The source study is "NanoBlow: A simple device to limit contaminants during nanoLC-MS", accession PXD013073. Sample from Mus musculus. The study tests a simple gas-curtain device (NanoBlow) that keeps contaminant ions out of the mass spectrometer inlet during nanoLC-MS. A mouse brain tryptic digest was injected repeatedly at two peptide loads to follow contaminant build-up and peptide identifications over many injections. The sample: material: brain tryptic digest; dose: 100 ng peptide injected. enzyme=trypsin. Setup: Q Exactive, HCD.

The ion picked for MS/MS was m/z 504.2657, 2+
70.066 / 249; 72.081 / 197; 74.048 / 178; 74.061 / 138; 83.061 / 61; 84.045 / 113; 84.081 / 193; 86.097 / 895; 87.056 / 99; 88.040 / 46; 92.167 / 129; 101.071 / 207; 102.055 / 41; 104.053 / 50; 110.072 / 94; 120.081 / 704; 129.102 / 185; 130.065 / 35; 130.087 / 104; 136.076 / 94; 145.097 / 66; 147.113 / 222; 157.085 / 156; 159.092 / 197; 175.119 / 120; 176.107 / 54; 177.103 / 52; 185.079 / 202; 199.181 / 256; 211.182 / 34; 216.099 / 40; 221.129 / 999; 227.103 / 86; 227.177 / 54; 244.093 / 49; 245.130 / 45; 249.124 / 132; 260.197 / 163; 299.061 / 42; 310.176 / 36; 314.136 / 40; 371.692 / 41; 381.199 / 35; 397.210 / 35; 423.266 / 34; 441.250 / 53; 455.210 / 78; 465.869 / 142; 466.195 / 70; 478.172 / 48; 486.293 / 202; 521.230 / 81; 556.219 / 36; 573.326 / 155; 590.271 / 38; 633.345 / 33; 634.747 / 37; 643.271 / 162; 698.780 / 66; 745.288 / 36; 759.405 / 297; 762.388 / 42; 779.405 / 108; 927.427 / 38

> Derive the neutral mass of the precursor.
Computed: 1006.517 Da. Method: (m/z − 1.00728) × 2.

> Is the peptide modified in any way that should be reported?
No reportable modification.

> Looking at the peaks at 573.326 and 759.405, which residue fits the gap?
Here the gap is 186.079, a match for tryptophan (W) with its residue mass of 186.079.

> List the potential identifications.
TFWSPELK
P(correct): 0.99

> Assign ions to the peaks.
| m/z | ion |
|---|---|
| 147.113 | y1 |
| 260.197 | y2 |
| 486.293 | y4 |
| 573.326 | y5 |
| 759.405 | y6 |
| 249.124 | b2 |
| 129.102 | y1-H2O |
| 130.087 | y1-NH3 |
| 371.692 | y6-NH3(2+) |
| 74.061 | a1 |
| 221.129 | a2 |
| 227.103 | int(PE) |
| 314.136 | int(SPE) |
| 70.066 | immonium P |
| 84.045 | immonium E-H2O |
| 84.081 | immonium K-NH3 |
| 86.097 | immonium L/I |
| 102.055 | immonium E |
| 120.081 | immonium F |
| 159.092 | immonium W |

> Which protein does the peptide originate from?
ERC protein 2 (Erc2, Q6PH08), residues 184 to 191; the same sequence is also encoded elsewhere (other genes: 1).

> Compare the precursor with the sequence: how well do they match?
Error in ppm: +4.4 (calculated m/z 504.2635).

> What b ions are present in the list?
b2.